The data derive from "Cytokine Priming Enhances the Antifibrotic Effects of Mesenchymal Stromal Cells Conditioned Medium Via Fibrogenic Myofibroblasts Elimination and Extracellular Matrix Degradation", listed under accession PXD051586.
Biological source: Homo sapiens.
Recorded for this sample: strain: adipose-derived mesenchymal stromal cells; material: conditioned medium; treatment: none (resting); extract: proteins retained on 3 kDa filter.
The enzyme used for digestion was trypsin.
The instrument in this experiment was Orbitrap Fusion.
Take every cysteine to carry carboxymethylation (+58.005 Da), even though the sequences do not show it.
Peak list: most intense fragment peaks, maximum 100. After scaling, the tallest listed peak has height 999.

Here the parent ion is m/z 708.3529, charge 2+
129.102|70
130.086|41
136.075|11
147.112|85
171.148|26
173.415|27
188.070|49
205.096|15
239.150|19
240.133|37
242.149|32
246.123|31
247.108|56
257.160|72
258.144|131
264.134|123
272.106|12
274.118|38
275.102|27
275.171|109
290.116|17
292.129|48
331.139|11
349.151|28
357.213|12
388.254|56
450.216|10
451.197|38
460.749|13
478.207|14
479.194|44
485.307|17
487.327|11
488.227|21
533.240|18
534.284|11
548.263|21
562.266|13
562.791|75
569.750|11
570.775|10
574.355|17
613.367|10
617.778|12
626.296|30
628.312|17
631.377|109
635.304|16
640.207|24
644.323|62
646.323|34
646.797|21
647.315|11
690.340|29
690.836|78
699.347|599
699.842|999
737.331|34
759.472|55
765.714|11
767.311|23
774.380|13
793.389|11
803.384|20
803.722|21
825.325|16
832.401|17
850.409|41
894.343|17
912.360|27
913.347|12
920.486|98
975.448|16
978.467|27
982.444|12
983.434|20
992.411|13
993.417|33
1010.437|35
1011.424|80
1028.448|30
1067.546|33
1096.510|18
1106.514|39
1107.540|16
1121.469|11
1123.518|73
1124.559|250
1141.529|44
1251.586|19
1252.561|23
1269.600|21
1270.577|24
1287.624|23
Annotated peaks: [(147.112, "y1 +K"), (275.171, "y2 +Q"), (388.254, "y3 +I"), (487.327, "y4 +V"), (574.355, "y5 +S"), (631.377, "y6 +G"), (759.472, "y7 +K"), (920.486, "y8 +C"), (460.749, "y8^2+"), (1067.546, "y9 +F"), (534.284, "y9^2+"), (1124.559, "y10 +G"), (562.791, "y10^2+"), (1287.624, "y11 +Y"), (644.323, "y11^2+"), (292.129, "b2 +QY"), (349.151, "b3 +G"), (1028.448, "b9"), (1141.529, "b10 +I"), (1269.600, "b11 +Q"), (635.304, "b11^2+"), (129.102, "y1-H2O"), (130.086, "y1-NH3"), (257.160, "y2-H2O"), (258.144, "y2-NH3"), (613.367, "y6-H2O"), (1107.540, "y10-NH3"), (274.118, "b2-H2O"), (275.102, "b2-NH3"), (331.139, "b3-H2O"), (478.207, "b4-H2O"), (479.194, "b4-NH3"), (640.207, "b5-NH3"), (767.311, "b6-H2O"), (825.325, "b7-NH3"), (912.360, "b8-NH3"), (1010.437, "b9-H2O"), (1011.424, "b9-NH3"), (1123.518, "b10-H2O"), (562.266, "b10-H2O^2+"), (1251.586, "b11-H2O"), (1252.561, "b11-NH3"), (626.296, "b11-H2O^2+"), (264.134, "a2"), (699.347, "precursor-H2O^2+"), (699.842, "precursor-NH3^2+"), (205.096, "int. GF"), (242.149, "int. IQ"), (290.116, "int. CK"), (357.213, "int. GSVI"), (136.075, "imm(Y)")]
Candidates, best first: {"QYGFCKGSVIQK": "secure"}
Modified residues: only the fixed ones
Precursor error: -0.2 ppm
Explained intensity: 79%
Bond coverage: 11 of 11
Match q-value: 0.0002
Protein's organism: Bos taurus
Observed mass: 1414.691 Da
Residues whose order the peaks leave open: none